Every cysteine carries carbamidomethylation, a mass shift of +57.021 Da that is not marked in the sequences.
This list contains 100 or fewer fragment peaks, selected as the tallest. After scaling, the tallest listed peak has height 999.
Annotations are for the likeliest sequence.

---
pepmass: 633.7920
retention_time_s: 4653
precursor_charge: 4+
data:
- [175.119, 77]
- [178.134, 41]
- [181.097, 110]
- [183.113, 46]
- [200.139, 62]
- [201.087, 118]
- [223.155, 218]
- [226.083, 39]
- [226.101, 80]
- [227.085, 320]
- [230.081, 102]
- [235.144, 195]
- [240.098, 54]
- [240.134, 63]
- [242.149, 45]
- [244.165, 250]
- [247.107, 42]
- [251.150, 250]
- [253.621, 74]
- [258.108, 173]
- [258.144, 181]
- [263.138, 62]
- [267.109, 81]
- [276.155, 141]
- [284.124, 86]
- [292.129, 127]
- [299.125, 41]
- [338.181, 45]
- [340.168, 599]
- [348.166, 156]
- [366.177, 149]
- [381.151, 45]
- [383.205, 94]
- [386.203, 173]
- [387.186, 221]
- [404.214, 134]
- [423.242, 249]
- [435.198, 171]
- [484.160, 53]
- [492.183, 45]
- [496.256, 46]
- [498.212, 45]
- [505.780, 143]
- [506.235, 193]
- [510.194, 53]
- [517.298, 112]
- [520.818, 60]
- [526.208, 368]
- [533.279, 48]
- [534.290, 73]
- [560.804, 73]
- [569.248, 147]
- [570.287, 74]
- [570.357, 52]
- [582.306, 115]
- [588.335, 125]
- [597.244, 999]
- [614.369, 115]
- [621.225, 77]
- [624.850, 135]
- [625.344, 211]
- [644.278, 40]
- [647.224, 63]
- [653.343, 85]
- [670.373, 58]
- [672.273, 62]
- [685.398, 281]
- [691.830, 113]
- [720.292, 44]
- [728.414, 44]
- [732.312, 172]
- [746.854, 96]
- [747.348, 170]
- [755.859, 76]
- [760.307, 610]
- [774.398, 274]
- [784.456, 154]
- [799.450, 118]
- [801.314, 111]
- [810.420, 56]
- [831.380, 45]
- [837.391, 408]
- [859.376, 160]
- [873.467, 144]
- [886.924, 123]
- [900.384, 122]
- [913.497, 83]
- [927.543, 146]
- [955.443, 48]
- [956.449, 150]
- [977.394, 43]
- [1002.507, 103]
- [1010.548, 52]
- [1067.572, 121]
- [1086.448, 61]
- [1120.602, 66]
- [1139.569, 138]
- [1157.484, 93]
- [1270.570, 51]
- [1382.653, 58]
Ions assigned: 201.087 (EA internal), 223.155 (a2), 235.144 (YV-CO internal), 240.098 (QE-H2O internal), 242.149 (IQ internal), 251.150 (b2), 258.108 (QE internal), 258.144 (y2-H2O), 263.138 (YV internal), 267.109 (EH internal), 276.155 (y2), 292.129 (YQ internal), 299.125 (b5++), 338.181 (a3), 348.166 (b3-H2O), 366.177 (b3), 381.151 (NEH internal), 386.203 (y3-H2O), 387.186 (y3-NH3), 404.214 (y3), 498.212 (a4), 510.194 (NEHE internal), 517.298 (y4), 526.208 (b4), 569.248 (a5), 570.287 (y10++), 588.335 (y5), 597.244 (b5), 691.830 (y12++), 732.312 (a6), 746.854 (y13-H2O++), 747.348 (y13-NH3++), 755.859 (y13++), 760.307 (b6), 774.398 (y7), 831.380 (a7), 837.391 (y14++), 859.376 (b7), 873.467 (y8), 886.924 (y15++), 1002.507 (y9), 1139.569 (y10), 1382.653 (y12)
Peptide: HIDCAYVYQNEHEVGEAIQEK
Chance of being right: 99%
Also possible: none close
Mods: only the fixed ones
Calculated mass: 2531.1387 Da
Mass error: +0.1 ppm
Matched intensity: 54%
Cleavages seen: 16 of 20
Protein match: Aldo-keto reductase family 1 member B10 (AKR1B10, O60218)
Protein's organism: Homo sapiens
Precursor neutral mass: 2531.139 Da

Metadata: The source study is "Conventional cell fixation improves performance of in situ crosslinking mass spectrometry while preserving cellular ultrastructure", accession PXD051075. The study's record names Escherichia coli and Homo sapiens. Experimental condition: strain: A549; material: cells; treatment: 4% formaldehyde fixation + 0.1% Triton X-100 permeabilization; dose: 1 mM labeling reagent; time: 30 min labeling; medium: Ham's F-12K with 10% FBS. Cleavage enzyme: trypsin. These are HCD spectra acquired on Orbitrap Eclipse.